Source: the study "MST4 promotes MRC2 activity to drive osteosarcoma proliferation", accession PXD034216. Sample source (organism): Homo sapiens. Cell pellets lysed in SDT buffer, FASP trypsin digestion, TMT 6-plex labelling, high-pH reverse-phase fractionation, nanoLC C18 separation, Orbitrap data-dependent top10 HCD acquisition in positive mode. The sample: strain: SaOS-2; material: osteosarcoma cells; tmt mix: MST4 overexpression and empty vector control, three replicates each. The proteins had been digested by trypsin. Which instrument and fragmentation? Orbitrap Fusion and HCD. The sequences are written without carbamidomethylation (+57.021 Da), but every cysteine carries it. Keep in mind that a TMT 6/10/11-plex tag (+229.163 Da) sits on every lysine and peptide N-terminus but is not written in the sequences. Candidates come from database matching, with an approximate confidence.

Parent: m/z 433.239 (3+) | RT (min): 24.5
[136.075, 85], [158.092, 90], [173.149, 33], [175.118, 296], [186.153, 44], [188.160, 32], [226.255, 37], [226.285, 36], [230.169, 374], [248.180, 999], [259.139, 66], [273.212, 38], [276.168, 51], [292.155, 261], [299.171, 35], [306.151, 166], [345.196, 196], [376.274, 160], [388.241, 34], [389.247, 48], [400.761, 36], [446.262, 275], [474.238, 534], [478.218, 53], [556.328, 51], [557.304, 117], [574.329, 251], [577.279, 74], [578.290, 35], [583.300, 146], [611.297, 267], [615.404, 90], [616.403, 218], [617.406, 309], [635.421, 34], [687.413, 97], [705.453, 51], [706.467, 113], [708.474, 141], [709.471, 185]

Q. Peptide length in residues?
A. Residues: 9.

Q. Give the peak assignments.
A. 175.118 y1+ +R, 276.168 y2+ +T, 389.247 y3+ +L, 574.329 y5+ +QG, 687.413 y6+ +L, 345.196 b1+ +D, 474.238 b2+ +E, 611.297 b3+ +H, 306.151 b3++, 158.092 y1-NH3+, 259.139 y2-NH3+, 557.304 y5-NH3+, 583.300 a3+, 299.171 LQG internal, 230.169 intact tag

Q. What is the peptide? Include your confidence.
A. DEHLQGLTR (99%)

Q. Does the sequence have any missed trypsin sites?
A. No missed cleavages.

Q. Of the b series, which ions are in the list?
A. b1, b2 and b3.

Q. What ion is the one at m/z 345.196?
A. The ion observed at m/z 345.196 is b1+. It represents the first residue (D), charge 1+.